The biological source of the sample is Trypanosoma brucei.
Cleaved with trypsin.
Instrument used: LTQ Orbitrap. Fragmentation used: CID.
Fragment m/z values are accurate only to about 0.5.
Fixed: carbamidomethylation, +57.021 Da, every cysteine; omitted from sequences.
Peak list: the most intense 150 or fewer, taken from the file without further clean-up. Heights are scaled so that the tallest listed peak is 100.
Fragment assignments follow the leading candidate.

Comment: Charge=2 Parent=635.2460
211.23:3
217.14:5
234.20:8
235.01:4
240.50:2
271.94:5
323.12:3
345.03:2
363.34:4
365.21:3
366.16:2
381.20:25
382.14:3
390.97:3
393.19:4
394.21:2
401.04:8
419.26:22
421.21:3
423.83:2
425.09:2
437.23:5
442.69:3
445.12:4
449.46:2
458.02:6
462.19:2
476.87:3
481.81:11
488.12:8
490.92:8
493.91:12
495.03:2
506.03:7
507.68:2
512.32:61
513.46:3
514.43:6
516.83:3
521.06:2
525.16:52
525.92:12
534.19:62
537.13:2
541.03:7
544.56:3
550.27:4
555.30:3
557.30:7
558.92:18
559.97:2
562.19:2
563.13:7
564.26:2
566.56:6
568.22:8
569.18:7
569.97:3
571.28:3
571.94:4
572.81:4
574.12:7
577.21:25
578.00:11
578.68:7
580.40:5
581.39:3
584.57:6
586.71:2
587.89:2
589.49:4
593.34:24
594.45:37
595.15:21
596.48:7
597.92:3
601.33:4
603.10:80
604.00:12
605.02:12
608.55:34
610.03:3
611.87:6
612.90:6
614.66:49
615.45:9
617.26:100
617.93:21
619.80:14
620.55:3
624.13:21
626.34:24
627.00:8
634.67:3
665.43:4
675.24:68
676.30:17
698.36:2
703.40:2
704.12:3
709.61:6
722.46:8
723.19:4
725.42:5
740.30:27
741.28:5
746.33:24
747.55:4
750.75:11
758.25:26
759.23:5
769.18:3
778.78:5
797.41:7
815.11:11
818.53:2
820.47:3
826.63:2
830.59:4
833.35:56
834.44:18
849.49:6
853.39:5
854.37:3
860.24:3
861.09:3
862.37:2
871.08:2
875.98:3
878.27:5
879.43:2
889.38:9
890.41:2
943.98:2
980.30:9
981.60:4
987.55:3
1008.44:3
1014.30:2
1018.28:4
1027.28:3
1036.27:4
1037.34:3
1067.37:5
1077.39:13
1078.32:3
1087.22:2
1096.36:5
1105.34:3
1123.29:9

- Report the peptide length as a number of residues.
  Its length is 11 residues.

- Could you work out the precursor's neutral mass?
  1268.477 Da = 2 × (m/z − 1.00728).

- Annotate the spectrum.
  234.20 is y2 +SK, 381.20 is y3 +M[+15.9949], 512.32 is y4 +M, 675.24 is y5 +Y, 746.33 is y6 +A, 833.35 is y7 +S, 980.30 is y8 +M[+15.9949], 1067.37 is y9 +S, 534.19 is y9^2+, 437.23 is b4, 595.15 is b6 +SA, 758.25 is b7 +Y, 889.38 is b8 +M, 1036.27 is b9 +M[+15.9949], 1123.29 is b10 +S, 217.14 is y2-NH3, 481.81 is y8-H2O^2+, 525.16 is y9-H2O^2+, 419.26 is b4-H2O, 577.21 is b6-H2O, 740.30 is b7-H2O, 1018.28 is b9-H2O, 1105.34 is b10-H2O, 626.34 is precursor-H2O^2+, 382.14 is y3 iso1, 513.46 is y4 iso1, 676.30 is y5 iso1, 741.28 is b7-H2O iso1, 759.23 is b7 iso1, 834.44 is y7 iso1, 890.41 is b8 iso1, 1037.34 is b9 iso1

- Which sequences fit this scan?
  DSSM[+15.9949]SAYMM[+15.9949]SK 99%

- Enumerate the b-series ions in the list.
  b4, b6, b7, b8, b9 and b10.